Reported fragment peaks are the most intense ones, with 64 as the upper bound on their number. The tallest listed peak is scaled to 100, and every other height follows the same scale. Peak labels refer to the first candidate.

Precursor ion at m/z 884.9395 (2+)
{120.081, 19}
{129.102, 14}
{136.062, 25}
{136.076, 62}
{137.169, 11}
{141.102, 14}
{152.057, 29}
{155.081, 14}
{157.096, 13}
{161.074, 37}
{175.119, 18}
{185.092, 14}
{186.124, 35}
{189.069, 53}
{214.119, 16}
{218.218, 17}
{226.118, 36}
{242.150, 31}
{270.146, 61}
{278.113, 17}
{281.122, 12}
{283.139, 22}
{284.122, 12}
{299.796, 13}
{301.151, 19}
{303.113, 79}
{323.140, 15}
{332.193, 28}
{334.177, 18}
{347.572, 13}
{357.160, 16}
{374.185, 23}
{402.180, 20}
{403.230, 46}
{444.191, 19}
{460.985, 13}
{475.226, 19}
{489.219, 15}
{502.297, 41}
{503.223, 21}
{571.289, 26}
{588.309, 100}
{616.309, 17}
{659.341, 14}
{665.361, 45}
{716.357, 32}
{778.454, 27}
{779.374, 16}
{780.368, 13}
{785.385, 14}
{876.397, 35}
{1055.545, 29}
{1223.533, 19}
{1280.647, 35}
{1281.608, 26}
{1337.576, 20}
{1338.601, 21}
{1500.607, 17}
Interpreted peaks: 332.19 [y3 +GQK], 403.23 [y4 +A], 502.30 [y5 +V], 665.36 [y6 +Y], 1055.55 [y10], 189.07 [b2 +GM], 303.11 [b3 +N], 402.18 [b4 +V], 129.10 [y1-H2O], 161.07 [a2], 374.19 [a4], 278.11 [internal GGY], 283.14 [internal PQG], 301.15 [internal NVS], 334.18 [internal GYL], 503.22 [internal PQGGY], 616.31 [internal PQGGYL], 136.08 [immonium Y]
Interpretation: GMNVSPQGGYLYVAGQK
Probability correct: 0.99
Mods: none
Calculated monoisotopic mass: 1767.8614 Da
Stretches of unproven order: G1-M2, S5-Q7, G8-L11, G15-K17

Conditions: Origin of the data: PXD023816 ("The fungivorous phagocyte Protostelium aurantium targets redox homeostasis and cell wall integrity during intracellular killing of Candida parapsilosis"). The study covers Lodderomyces parapsilosis and Planoprotostelium fungivorum. The study examines how the fungivorous amoeba Protostelium aurantium kills the pathogenic yeast Candida parapsilosis. Intracellular vesicles (cytoplasmic granules) of amoebae fed on C. parapsilosis were isolated, acid-extracted and analysed by proteomics to identify fungolytic vesicular proteins. Sample details: material: amoeba trophozoite cytoplasmic granules; medium: 2 mM phosphate buffer with Candida parapsilosis as food; extract: 2% acetic acid extract of membrane pellet, 10 kDa concentrated. Proteins were proteolysed with trypsin. Acquisition instrument: Q Exactive HF.